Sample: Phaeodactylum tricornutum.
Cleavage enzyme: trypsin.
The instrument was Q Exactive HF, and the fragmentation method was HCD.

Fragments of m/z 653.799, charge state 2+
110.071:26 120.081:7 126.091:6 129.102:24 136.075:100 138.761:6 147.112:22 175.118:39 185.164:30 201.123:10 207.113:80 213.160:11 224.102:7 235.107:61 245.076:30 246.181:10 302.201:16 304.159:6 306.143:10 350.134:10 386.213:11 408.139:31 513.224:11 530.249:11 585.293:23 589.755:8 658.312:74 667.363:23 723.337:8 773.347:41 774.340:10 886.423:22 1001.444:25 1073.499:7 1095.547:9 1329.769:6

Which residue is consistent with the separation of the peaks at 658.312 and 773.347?
Delta = 115.035; match: aspartate (D) (residue mass 115.027).

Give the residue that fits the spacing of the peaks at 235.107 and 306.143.
The residue matching the gap of 71.036 is alanine (A), residue mass 71.037.

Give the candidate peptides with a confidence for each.
AYADIDGAPEER (almost certain)

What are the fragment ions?
imm(Y): 136.075
y1: 175.118
a2: 207.113
b2: 235.107
y2: 304.159
b3: 306.143
int. YAD: 350.134
y4-NH3: 513.224
y4: 530.249
y6: 658.312
y7: 773.347
y8: 886.423
y9: 1001.444

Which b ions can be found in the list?
b2 and b3.

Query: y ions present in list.
y1, y2, y4, y6, y7, y8 and y9.

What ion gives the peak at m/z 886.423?
It is y8 at m/z 886.423: the last 8 residues (IDGAPEER), charge 1+.